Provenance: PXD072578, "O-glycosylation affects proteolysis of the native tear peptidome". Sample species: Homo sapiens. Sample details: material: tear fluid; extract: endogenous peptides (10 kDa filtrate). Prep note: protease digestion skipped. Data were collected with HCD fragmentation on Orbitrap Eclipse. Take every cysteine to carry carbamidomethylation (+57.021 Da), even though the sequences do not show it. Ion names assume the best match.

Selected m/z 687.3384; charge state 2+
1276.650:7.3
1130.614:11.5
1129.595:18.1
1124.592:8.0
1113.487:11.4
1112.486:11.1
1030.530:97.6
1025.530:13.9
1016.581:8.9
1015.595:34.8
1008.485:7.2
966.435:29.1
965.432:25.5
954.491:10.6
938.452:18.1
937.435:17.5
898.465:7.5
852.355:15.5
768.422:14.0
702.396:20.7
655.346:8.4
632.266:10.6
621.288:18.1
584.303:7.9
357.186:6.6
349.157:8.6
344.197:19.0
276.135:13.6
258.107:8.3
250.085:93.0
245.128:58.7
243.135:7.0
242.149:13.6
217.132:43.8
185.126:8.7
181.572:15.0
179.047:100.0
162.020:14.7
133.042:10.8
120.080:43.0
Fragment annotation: imm. C(cam) at 133.042, y1 at 179.047, b2 at 185.126, int. AVA at 242.149, y2 at 250.085, int. ADA at 258.107, y3 at 349.157, b6 at 655.346, b7 at 768.422, b9 at 954.491, b10-NH3 at 1008.485, b10 at 1025.530, b11 at 1124.592
Likeliest peptide: ALLQDNIADAVAC
Est. probability: 99%
Modifications: only the fixed ones
Formula: C57H96N16O21S
Mass error: -2.5 ppm
Bond coverage: 7 of 12
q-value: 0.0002
From protein: Lysozyme C (LYZ, P61626)
Species: Homo sapiens
Precursor neutral mass: 1372.662 Da
Residues the ladder does not order: A1-L2, L3-N6, A8-D9